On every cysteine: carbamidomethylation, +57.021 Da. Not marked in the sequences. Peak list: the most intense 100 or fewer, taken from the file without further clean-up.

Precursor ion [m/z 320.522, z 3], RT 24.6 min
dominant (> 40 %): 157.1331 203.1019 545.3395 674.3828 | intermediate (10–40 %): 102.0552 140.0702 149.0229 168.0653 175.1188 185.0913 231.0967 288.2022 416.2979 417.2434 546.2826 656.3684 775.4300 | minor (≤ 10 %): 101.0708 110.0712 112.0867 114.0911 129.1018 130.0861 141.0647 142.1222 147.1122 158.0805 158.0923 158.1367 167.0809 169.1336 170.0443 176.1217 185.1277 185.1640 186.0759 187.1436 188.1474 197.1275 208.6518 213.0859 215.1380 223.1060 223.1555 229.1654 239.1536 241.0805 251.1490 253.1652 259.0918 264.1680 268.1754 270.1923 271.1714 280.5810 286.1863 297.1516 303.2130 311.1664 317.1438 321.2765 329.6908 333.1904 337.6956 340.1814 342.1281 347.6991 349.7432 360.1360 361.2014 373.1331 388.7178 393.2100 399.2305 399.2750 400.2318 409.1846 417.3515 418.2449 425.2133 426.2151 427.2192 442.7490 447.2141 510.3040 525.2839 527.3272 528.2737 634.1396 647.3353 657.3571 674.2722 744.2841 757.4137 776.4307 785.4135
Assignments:
- y(1), 147.1122
- y(2), 303.2130
- y(3), 416.2979
- y(3)++, 208.6518
- y(4), 545.3395
- y(5), 674.3828
- y(5)++, 337.6956
- y(6), 775.4300
- b(2), 185.1277
- y(1)-H2O, 129.1018
- y(1)-NH3, 130.0861
- y(2)-NH3, 286.1863
- y(3)-NH3, 399.2750
- y(4)-H2O, 527.3272
- y(4)-H2O++, 264.1680
- y(5)-H2O, 656.3684
- y(6)-H2O, 757.4137
- a(2), 157.1331
- int. IT-CO, 187.1436
- int. IT-H2O, 197.1275
- int. TE-CO, 203.1019
- int. TE-H2O, 213.0859
- int. IT, 215.1380
- int. TE, 231.0967
- int. EE-H2O, 241.0805
- int. EE, 259.0918
- int. IR, 270.1923
- int. EEIR, 528.2737
- immonium E, 102.0552
- immonium R-NH3, 112.0867
- a(2) isotope, 158.1367
- int. IT-CO isotope, 188.1474
- y(6) isotope, 776.4307
Putative IDs:
#1 AITEEIRK	confident, 99%
Elemental formula: C41H74N12O14
Matched intensity: 65%
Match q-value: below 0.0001
Source protein: Flagellar M-ring protein FliF (HMPREF9195_02248, A0AA87TE27)
Precursor neutral mass: 958.544 Da
Residues the ladder does not order: A1-I2

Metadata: The peptides result from digestion with trypsin. The data come from Q Exactive.